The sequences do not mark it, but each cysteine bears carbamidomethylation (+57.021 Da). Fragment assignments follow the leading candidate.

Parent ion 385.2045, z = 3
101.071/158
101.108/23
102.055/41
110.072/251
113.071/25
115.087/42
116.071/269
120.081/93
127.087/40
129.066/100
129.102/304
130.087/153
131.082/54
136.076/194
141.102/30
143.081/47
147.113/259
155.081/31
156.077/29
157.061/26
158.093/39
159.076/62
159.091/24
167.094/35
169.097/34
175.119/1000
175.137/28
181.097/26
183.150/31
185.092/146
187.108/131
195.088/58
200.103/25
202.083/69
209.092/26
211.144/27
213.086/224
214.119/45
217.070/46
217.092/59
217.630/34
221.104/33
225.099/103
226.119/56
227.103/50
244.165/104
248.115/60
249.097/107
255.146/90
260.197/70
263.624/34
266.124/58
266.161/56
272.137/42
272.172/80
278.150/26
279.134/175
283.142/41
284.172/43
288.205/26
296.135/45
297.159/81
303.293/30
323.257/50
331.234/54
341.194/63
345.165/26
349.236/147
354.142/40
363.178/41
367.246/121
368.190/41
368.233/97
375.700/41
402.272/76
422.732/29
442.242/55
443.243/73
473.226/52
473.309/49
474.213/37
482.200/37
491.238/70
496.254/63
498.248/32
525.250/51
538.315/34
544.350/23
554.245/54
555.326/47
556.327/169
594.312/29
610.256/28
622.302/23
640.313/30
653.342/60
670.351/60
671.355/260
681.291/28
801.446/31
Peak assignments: y1 = 147.113 | y2 = 260.197 | y3 = 331.234 | y4 = 402.272 | y5 = 473.309 | y6 = 544.350 | y8 = 801.446 | b2 = 129.066 | b5 = 482.200 | b6 = 610.256 | b7 = 681.291 | y1-H2O = 129.102 | y1-NH3 = 130.087 | a2 = 101.071 | immonium K = 101.108 | immonium E = 102.055 | immonium H = 110.072
Proposed sequence: GASHEQAAAALK
ID confidence: 98%
Also possible: -
Modified residues: none | Formula: C48H80N16O17 | Monoisotopic mass: 1152.5887 Da | Intensity explained: 21% | Cleavages seen: 9 of 11 | Source protein: Disks large homolog 2 (DLG2, Q15700) | Position in protein: 477-488 | Organism: Homo sapiens

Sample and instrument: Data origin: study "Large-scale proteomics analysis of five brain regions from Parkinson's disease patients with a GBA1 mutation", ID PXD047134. The sample was obtained from Homo sapiens. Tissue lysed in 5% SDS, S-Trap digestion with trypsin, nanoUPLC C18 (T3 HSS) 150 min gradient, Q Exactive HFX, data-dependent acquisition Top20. The sample: material: brain tissue; clinical group: idiopathic Parkinson's disease. The protease here was trypsin. Precursors were fragmented using HCD.